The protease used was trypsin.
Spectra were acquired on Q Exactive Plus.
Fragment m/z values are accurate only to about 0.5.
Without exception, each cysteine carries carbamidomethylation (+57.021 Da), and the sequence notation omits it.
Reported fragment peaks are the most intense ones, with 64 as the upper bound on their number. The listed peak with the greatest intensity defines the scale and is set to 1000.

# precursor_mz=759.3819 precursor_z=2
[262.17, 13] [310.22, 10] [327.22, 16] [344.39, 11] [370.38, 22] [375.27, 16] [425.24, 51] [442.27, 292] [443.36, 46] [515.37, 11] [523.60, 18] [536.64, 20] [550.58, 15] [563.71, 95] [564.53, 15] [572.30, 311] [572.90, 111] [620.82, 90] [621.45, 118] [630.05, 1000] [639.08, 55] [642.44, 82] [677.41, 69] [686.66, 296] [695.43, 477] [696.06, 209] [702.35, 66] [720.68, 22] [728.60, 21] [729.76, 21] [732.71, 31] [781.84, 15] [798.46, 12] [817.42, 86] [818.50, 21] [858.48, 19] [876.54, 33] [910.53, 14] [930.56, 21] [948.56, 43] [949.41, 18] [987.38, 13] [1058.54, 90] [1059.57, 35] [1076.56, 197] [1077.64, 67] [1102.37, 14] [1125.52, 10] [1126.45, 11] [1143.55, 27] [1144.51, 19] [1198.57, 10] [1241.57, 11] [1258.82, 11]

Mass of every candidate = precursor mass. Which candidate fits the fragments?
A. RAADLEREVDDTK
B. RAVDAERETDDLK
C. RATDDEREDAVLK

B
Count the b and y ions that match: 1 for A, 13 for B and 4 for C.

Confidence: near certain
Fragment annotation:
m/z 310.22: b3-NH3
m/z 375.27: y3
m/z 425.24: b4-NH3
m/z 442.27: b4
m/z 443.36: b4 M+1
m/z 572.30: b10^2
m/z 620.82: b11-H2O^2
m/z 630.05: b11^2
m/z 642.44: b6
m/z 686.66: b12^2
m/z 702.35: y6-H2O
m/z 798.46: b7
m/z 876.54: y7
m/z 1058.54: y9-H2O
m/z 1076.56: y9
m/z 1077.64: y9 M+1
m/z 1125.52: b10-H2O
m/z 1143.55: b10
m/z 1144.51: b10 M+1